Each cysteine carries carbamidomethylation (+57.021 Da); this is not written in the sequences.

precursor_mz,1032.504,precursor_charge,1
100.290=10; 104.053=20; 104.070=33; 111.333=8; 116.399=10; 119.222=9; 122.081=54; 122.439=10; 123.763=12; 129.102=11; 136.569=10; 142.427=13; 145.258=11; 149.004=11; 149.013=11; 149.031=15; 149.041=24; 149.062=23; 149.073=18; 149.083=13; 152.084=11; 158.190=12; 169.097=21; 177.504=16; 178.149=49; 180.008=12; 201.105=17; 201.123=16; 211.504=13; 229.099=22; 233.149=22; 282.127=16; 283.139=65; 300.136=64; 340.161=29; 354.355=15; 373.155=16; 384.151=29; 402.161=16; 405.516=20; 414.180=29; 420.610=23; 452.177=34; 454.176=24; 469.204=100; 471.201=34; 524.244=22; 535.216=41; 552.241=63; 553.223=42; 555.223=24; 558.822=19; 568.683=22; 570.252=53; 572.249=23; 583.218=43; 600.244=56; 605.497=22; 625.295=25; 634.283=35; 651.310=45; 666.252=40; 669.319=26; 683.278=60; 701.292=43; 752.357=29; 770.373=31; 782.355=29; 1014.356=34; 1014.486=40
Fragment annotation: y2 (233.149); b2 (229.099); b3 (300.136); b4 (414.180); b5 (471.201); b6 (600.244); b7 (701.292); b5-17 (454.176); b6-17 (583.218); b7-18 (683.278); b8-18 (782.355); a2 (201.105); a6 (572.249); parent-18 (1014.486); int PAN (283.139); int PANG (340.161); int NGET (402.161); int PANGE (469.204); int PANGET (570.252); immonium M (104.053)
Sequence: MPANGETVTL (almost certain)
Mods: none
Molecular formula: C43H73N11O16S
Monoisotopic mass: 1031.4957 Da
Bond coverage: 7 of 9
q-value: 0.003
Taxon: Homo sapiens
Precursor neutral mass: 1031.497 Da

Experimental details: Sample: Homo sapiens. These peptides were analyzed without prior protease digestion. Tandem mass spectra were obtained on Orbitrap Fusion Lumos.